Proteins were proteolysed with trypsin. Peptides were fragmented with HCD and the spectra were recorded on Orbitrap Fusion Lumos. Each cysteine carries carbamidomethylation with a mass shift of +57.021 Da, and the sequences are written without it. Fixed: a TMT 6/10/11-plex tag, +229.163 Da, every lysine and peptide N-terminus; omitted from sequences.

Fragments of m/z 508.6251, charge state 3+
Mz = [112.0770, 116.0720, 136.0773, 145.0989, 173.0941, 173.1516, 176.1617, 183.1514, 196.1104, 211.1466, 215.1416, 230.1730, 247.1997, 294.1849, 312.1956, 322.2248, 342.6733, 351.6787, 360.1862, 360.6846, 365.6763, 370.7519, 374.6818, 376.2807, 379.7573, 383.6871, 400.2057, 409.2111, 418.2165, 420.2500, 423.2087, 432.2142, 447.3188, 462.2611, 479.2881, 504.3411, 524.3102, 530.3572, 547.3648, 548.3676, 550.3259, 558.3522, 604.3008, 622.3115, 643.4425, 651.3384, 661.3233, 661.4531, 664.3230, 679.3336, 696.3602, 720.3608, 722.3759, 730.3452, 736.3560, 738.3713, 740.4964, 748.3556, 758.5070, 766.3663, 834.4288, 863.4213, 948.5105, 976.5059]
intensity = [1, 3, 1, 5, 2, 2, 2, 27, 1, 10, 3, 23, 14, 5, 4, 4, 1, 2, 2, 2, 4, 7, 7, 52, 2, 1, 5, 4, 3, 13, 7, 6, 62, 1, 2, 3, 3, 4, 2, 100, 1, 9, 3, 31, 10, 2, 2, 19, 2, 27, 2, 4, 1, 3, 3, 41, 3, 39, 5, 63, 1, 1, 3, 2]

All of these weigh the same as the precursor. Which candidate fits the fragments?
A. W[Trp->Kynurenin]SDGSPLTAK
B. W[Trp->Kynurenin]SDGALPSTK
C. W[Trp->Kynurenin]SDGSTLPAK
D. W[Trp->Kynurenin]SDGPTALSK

A, that is, W[Trp->Kynurenin]SDGSPLTAK.

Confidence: highly likely
Assignments:
  145.0989 int(TA-CO)
  173.0941 int(TA)
  183.1514 int(PL-CO)
  211.1466 int(PL)
  215.1416 int(LT)
  230.1730 tag ion
  294.1849 int(PLT-H2O)
  312.1956 int(PLT)
  322.2248 y4-H2O 2+
  370.7519 y5-H2O 2+
  376.2807 y1
  379.7573 y5 2+
  420.2500 b1
  447.3188 y2
  479.2881 a2
  530.3572 y3-H2O
  548.3676 y3
  604.3008 b3-H2O
  622.3115 b3
  643.4425 y4-H2O
  651.3384 a4
  661.3233 b4-H2O
  661.4531 y4
  679.3336 b4
  738.3713 a5
  740.4964 y5-H2O
  748.3556 b5-H2O
  758.5070 y5
  766.3663 b5
  863.4213 b6
  948.5105 a7
  976.5059 b7